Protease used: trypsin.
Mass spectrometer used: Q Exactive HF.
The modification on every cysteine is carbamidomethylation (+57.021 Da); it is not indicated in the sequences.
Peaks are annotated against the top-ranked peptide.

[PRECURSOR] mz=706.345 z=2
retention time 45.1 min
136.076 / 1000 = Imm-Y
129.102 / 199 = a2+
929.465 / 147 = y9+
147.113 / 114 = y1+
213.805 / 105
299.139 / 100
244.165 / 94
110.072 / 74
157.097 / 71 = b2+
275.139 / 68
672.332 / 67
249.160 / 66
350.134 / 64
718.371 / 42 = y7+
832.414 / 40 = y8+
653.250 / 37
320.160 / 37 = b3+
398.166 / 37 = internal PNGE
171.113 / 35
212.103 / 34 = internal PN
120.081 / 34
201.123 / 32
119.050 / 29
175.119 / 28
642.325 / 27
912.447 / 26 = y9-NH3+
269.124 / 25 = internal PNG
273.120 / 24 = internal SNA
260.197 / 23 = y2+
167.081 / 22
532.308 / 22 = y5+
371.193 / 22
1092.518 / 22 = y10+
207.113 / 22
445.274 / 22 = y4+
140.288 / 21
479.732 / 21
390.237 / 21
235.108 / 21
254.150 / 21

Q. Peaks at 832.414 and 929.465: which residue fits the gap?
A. The difference is 97.051, which corresponds to proline (P), residue mass 97.053.

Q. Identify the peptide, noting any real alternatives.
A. GVYYPNGESNALK
Confidence in the match: firm

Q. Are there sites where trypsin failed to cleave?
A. None present.